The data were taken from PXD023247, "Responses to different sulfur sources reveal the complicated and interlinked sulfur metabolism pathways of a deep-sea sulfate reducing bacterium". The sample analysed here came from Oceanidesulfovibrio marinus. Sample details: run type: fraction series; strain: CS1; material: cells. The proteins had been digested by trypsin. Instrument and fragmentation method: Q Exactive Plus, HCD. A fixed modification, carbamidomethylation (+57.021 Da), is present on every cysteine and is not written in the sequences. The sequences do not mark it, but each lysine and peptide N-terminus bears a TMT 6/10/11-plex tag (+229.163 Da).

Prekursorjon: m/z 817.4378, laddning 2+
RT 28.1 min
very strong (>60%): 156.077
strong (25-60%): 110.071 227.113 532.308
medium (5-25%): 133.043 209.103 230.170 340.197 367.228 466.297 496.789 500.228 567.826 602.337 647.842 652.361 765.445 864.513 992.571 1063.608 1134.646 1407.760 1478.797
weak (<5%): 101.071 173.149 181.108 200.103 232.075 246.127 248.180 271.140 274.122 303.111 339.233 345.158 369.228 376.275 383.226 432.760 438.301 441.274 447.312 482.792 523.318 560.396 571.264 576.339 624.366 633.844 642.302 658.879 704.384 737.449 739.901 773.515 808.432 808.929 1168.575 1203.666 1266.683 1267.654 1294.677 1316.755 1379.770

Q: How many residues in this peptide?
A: 13 residues.

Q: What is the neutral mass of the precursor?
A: 1632.861 Da, which is the difference m/z − 1.00728 multiplied by 2.

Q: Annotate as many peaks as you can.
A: y(1) at 156.077; y(2) at 227.113; y(3) at 340.197; y(4) at 500.228; y(5) at 571.264; y(6) at 642.302; y(11) at 1168.575; y(12) at 1267.654; b(1) at 367.228; b(2) at 466.297; b(3) at 523.318; b(4) at 652.361; b(5) at 765.445; b(6) at 864.513; b(6)(2+) at 432.760; b(7) at 992.571; b(7)(2+) at 496.789; b(8) at 1063.608; b(8)(2+) at 532.308; b(9) at 1134.646; b(9)(2+) at 567.826; b(10) at 1294.677; b(10)(2+) at 647.842; b(11) at 1407.760; b(11)(2+) at 704.384; b(12) at 1478.797; b(12)(2+) at 739.901; y(2)-18 at 209.103; a(1) at 339.233; a(2) at 438.301; a(4) at 624.366; a(5) at 737.449; a(10) at 1266.683; a(11) at 1379.770; prec-18(2+) at 808.432; prec-17(2+) at 808.929; internal QA at 200.103; internal AC at 232.075; internal CL-28 at 246.127; internal QAA at 271.140; internal CL at 274.122; internal AAC at 303.111; internal ACL at 345.158; imm(Q) at 101.071; imm(H) at 110.071; imm(C(cam)) at 133.043; whole tag at 230.170

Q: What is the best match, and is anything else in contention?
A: HVGEIVQAACLAH
Estimated confidence: 99%

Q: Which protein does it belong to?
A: Deoxyguanosinetriphosphate triphosphohydrolase (E8L03_12505, A0ABX6NGE6), residues 110 to 122.